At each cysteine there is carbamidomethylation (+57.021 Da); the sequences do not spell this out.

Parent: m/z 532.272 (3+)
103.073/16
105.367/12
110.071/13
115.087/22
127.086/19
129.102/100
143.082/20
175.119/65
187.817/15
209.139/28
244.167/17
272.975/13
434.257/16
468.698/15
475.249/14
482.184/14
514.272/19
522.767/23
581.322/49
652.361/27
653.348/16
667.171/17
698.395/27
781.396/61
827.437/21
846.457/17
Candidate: AANKEATQEAFMKR - 99%
PTMs: none
Chemical formula: C67H111N21O22S
Backbone bonds with an ion: 7 of 13
Protein: Fructose-bisphosphate aldolase B (ALDOB, P05062)
Location: 318-331
Organism: Homo sapiens
Order not shown by the fragments: N3-E5, A6-Q8, M12-K13
Fragment ions:
103.073/16 [?]
105.367/12 [?]
110.071/13 [?]
115.087/22 [a2]
127.086/19 [?]
129.102/100 [?]
143.082/20 [b2]
175.119/65 [y1]
187.817/15 [?]
209.139/28 [?]
244.167/17 [?]
272.975/13 [?]
434.257/16 [y3]
468.698/15 [?]
475.249/14 [?]
482.184/14 [?]
514.272/19 [b5]
522.767/23 [?]
581.322/49 [y4]
652.361/27 [y5]
653.348/16 [?]
667.171/17 [?]
698.395/27 [?]
781.396/61 [y6]
827.437/21 [?]
846.457/17 [?]

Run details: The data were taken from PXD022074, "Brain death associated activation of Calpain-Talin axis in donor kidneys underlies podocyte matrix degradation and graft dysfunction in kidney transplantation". The sample comes from Homo sapiens. Sample details: run type: fraction series; material: kidney cortex biopsy, pooled; fraction: gel slice 18. Digestion enzyme: trypsin. Measurements were performed with Q Exactive HF as the instrument.